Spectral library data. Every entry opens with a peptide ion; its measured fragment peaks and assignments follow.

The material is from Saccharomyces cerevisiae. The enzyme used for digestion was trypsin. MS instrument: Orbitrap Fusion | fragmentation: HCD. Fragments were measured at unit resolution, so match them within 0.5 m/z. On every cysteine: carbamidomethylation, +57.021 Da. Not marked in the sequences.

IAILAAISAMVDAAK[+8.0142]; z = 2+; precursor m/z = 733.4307
119.9; 35
135.9; 24
136.8; 24
143.2; 27
157.0; 33 (a2)
159.1; 21
170.1; 23
175.1; 21
185.2; 100 (b2)
199.3; 37
201.1; 20
213.1; 32
217.9; 22
227.1; 47
228.1; 25
229.1; 27
231.1; 26
242.1; 23
246.0; 26
256.1; 39
257.3; 26
268.4; 20
298.2; 40 (b3)
299.1; 22
315.0; 33
359.0; 35
369.2; 53
383.3; 26 (a4)
397.3; 25
412.2; 64 (y4)
440.2; 42
452.0; 22
476.0; 32
481.9; 29
511.3; 24 (y5)
512.3; 23
553.3; 24 (b6)
571.2; 27
580.7; 21
593.3; 20
596.2; 27
612.2; 26
642.4; 22 (y6)
652.8; 24
673.4; 20
688.3; 30
690.2; 22
698.0; 23
711.3; 22
713.3; 43 (y7)
716.0; 30
739.4; 26
800.4; 34 (y8)
812.4; 21
844.7; 20
862.3; 23
885.4; 24
888.4; 38
913.0; 32
914.6; 46
984.2; 44 (y10)
985.3; 26 (y10 M+1)
1055.6; 35 (y11)
1168.9; 34 (y12)
Confidence: firm

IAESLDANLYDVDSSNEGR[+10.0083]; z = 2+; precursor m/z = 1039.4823
157.0; 26 (a2)
185.1; 99 (y1 or b2)
186.1; 21
201.1; 39
210.1; 24
242.1; 37 (y2)
288.1; 29
312.1; 14
314.2; 37 (b3)
315.1; 17
316.1; 21
367.1; 19
369.1; 15
370.2; 14
371.1; 15 (y3)
373.1; 16 (a4)
383.2; 45 (b4-H2O)
384.1; 21
385.1; 15
401.2; 33 (b4)
402.2; 19
447.2; 14
468.1; 21 (y4-NH3)
471.1; 28
484.2; 24
485.3; 24 (y4)
486.2; 24
487.2; 16
498.1; 19
500.2; 14
516.2; 14
569.2; 17
572.2; 22 (y5)
587.3; 18
588.2; 15
629.3; 19 (b6)
630.4; 16
659.3; 84 (y6)
660.3; 40 (y6 M+1)
683.3; 16
684.3; 17
701.3; 18
726.5; 18
774.3; 65 (y7)
775.3; 47
777.4; 28
778.3; 17
797.3; 15 (b8-NH3)
814.4; 17 (b8)
815.4; 21
873.4; 55 (y8)
874.4; 41
875.4; 25
896.2; 15
897.4; 28
911.5; 18
928.4; 18
988.3; 84 (y9)
989.4; 100
990.5; 24
991.3; 14
1151.4; 60 (y10)
1152.4; 59
1153.4; 38
Confidence: firm

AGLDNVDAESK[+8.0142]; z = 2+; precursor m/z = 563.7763
129.1; 11 (b2)
137.0; 37 (y1-H2O)
143.1; 19
155.1; 30 (y1)
171.0; 17
173.1; 30
187.0; 14
197.1; 18
201.0; 24
210.2; 12
229.1; 18
230.1; 83
231.0; 14
242.1; 53 (y2 or b3)
243.1; 13
250.1; 11
254.1; 41
284.0; 21
286.1; 15
301.0; 24
317.1; 15
353.1; 13 (y3-H2O)
357.1; 17 (b4)
362.0; 13
364.1; 15
371.0; 19 (y3)
382.2; 23
383.1; 14
398.2; 15
400.1; 15
416.2; 58
417.1; 15
426.1; 20
428.0; 22
442.2; 34 (y4)
454.1; 15 (b5-NH3)
471.1; 11 (b5)
479.3; 14
499.3; 15
500.1; 13
507.4; 18
525.2; 14
535.2; 12
545.3; 14
546.2; 12
554.6; 15 (parent-H2O 2+)
555.3; 29
557.2; 79 (y5)
558.1; 22 (y5 M+1)
656.2; 34 (y6)
770.3; 44 (y7)
771.3; 23 (y7 M+1)
868.4; 29 (b9-NH3 or y8-NH3)
873.4; 14
874.4; 12
885.4; 100 (y8)
886.4; 45 (y8 M+1)
896.4; 30
897.3; 25
926.4; 15
927.3; 14
1012.4; 14
1013.5; 15
1055.4; 12 (y10)
Confidence: firm

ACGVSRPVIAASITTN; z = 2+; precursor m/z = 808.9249
133.0; 55 (y1)
147.0; 18
175.1; 20
185.0; 37
201.1; 23
203.1; 34
212.1; 29
215.1; 22
217.1; 33
218.0; 19
228.1; 20
229.0; 27
232.1; 53 (b2)
234.0; 100 (y2)
270.1; 29
277.1; 19
284.0; 21
298.0; 22
299.1; 35
305.1; 45
314.2; 20
317.1; 17 (y3-H2O)
335.1; 38 (y3)
341.2; 26
360.1; 53
378.0; 32
385.1; 18
404.2; 55
406.1; 64
427.3; 20
431.1; 34
432.1; 18
449.2; 18
470.8; 31 (b9 2+)
492.2; 17
500.2; 18
505.2; 36
506.4; 62 (b10 2+)
527.3; 20
532.4; 20
540.5; 23
541.6; 39
562.3; 36
576.4; 84
585.3; 68 (b12 2+)
591.2; 18
592.2; 18
603.2; 18
628.4; 17
629.0; 23
631.2; 23 (b6)
662.2; 19
663.2; 19
692.5; 45 (b14 2+)
734.0; 22
764.4; 18
791.2; 60
940.5; 40 (b9)
941.4; 18 (b9 M+1)
1011.5; 27 (b10)
1082.6; 47 (b11)
1083.4; 27 (b11 M+1)
1151.6; 23 (b12-H2O)
1169.6; 26 (b12)
Confidence: firm

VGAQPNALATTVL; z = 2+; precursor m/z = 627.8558
120.1; 12
129.1; 8 (a2)
132.1; 17 (y1)
136.0; 12
155.0; 6
157.0; 12 (b2)
167.0; 13
173.1; 14
183.1; 7
185.1; 14
187.1; 7
199.1; 7
200.1; 12 (a3)
201.1; 14
212.1; 7
228.1; 14 (b3)
231.1; 38 (y2)
238.0; 17
245.1; 9
249.1; 8
256.0; 8
257.1; 10
283.0; 8
284.2; 11
319.7; 9
328.0; 6 (a4)
341.0; 6
355.3; 8
356.1; 42 (b4)
357.1; 8 (b4 M+1)
362.3; 9
376.3; 33
396.3; 9
411.7; 32
412.3; 10
453.4; 29
467.1; 21
468.1; 8
481.9; 7
494.9; 100
503.9; 32
515.2; 24
550.3; 13 (b6-NH3)
618.5; 8
633.3; 15
634.4; 6
638.3; 26 (b7)
639.3; 10 (b7 M+1)
651.3; 14
652.3; 11
706.4; 8
734.4; 7 (b8-NH3)
750.4; 8
751.4; 39 (b8)
752.4; 13 (b8 M+1)
822.4; 25 (b9)
823.4; 11 (b9 M+1)
905.4; 17 (b10-H2O)
906.5; 9 (b10-H2O M+1)
988.5; 23
989.5; 14
1006.5; 30 (b11-H2O)
1007.5; 17
1024.5; 6 (b11)
Confidence: firm